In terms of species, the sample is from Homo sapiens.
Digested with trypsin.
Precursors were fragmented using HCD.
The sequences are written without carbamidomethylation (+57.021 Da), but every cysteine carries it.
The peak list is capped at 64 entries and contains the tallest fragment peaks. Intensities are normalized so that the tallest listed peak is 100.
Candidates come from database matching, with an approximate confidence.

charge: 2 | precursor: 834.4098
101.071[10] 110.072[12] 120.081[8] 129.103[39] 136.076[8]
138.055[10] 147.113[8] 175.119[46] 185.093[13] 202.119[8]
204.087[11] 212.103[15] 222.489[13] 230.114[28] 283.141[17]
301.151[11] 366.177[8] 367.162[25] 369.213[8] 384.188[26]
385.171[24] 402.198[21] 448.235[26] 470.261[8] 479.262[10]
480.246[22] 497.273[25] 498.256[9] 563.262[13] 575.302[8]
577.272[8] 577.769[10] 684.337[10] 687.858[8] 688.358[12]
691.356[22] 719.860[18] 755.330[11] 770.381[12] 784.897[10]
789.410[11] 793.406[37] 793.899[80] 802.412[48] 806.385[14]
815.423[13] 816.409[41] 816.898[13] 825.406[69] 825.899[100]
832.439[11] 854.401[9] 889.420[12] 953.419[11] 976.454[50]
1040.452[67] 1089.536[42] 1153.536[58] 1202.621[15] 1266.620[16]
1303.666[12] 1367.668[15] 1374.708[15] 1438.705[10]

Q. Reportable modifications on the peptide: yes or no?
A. Yes, it is modified: oxidation on M8.

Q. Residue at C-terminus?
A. Arginine, written R.

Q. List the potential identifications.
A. QTATILSM[Oxidation]DKDCLR
How sure: confident
Alternatives: none

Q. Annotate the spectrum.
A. 825.90 = precursor-NH3 2+, 825.41 = precursor-H2O 2+, 1040.45 = y8, 1153.54 = y9, 976.45 = y8-CH4SO, 802.41 = precursor-CH4SO 2+, 175.12 = y1, 1089.54 = y9-CH4SO, 230.11 = b2, 384.19 = b4-H2O, 448.24 = y3, 497.27 = b5-H2O, 385.17 = b4-NH3, 691.36 = y5, 402.20 = b4, 719.86 = y12 2+, 283.14 = b3-H2O, 1266.62 = y10, 1367.67 = y11, 1374.71 = y12-CH4SO, 1202.62 = y10-CH4SO, 212.10 = b2-H2O, 806.39 = y6, 563.26 = y4, 770.38 = y13 2+, 889.42 = y7-CH4SO, 1303.67 = y11-CH4SO, 688.36 = y12-CH4SO 2+ M+1, 301.15 = b3, 953.42 = y7, 577.77 = y9 2+ M+1, 1438.71 = y12, 101.07 = a1, 684.34 = y11 2+, 498.26 = b5-NH3, 687.86 = y12-CH4SO 2+, 577.27 = y9 2+, 202.12 = a2

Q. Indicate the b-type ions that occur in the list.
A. b2, b3 and b4.

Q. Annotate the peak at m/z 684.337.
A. Ion: y11 2+. m/z: 684.337. Corresponds to the last 11 residues (TILSMDKDCLR), charge 2+.